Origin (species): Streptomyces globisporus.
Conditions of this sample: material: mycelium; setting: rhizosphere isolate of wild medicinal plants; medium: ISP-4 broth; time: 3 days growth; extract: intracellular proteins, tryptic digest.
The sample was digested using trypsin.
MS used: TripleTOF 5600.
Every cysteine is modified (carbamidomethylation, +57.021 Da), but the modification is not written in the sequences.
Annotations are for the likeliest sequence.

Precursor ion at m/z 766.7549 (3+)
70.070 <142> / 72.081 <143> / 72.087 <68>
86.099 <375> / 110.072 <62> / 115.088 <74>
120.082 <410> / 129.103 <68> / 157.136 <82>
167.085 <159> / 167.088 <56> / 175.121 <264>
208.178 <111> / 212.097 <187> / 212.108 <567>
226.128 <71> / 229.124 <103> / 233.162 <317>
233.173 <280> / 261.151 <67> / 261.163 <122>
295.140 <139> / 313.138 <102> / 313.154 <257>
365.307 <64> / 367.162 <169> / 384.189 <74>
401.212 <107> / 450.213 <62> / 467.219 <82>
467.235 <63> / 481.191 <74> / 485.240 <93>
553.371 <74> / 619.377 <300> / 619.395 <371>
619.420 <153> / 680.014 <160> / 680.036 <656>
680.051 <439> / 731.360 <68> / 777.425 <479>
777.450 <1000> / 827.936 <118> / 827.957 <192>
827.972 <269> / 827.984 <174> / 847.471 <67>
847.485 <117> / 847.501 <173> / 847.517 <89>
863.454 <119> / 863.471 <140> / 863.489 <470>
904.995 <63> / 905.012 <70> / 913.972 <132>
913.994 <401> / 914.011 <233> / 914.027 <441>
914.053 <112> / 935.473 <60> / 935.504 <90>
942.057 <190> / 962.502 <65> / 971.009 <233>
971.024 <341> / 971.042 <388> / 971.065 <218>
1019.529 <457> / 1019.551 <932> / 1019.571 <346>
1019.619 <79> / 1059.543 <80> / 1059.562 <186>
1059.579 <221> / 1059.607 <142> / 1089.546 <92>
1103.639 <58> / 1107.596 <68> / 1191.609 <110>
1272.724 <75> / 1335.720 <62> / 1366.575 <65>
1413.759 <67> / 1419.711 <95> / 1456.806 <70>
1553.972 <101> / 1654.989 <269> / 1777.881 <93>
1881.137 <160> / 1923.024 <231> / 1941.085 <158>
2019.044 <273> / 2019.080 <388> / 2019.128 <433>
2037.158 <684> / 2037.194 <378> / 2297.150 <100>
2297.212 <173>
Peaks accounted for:
imm V 72.081
imm L/I 86.099
imm F 120.082
y1 175.121
a2 233.162
b2 261.163
internal PNT-H2O 295.140
internal PNT 313.154
internal PNTA 384.189
internal PNTAT 485.240
y5 619.395
y14²⁺ 777.450
y15²⁺ 827.972
y7 847.501
y16²⁺ 863.489
y17-H2O²⁺ 905.012
b17²⁺ 913.972
y17²⁺ 914.011
y18-NH3²⁺ 962.502
y18²⁺ 971.024
y19²⁺ 1019.551
y9 1059.579
y11 1272.724
y13 1456.806
y18-H2O 1923.024
y18 1941.085
Proposed peptide: LFPNTATPLAGRPDIDFVVVR (prob. 99%)
Chemical formula: C106H168N28O29; Mass error: -4.5 ppm; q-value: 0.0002; Taxon: Streptomyces globisporus; Precursor neutral mass: 2297.243 Da; Order not fixed by the main ion series: L1-F2, L9-A10, G11-R12, P13-D14, I15-D16